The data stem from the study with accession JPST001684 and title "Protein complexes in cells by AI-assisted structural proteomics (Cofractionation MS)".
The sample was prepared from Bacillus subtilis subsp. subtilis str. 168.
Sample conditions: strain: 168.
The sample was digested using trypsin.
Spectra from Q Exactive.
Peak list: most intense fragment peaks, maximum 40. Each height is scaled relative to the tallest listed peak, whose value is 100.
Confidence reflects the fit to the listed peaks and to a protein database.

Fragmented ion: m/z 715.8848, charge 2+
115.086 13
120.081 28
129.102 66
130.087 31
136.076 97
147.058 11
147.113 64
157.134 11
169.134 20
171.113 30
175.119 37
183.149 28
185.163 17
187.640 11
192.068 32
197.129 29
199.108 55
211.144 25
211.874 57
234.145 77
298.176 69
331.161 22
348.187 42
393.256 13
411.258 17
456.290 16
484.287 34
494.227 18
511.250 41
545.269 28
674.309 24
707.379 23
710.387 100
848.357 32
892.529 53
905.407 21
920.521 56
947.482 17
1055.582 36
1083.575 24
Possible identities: no reliable match
Neutral mass: 1429.755 Da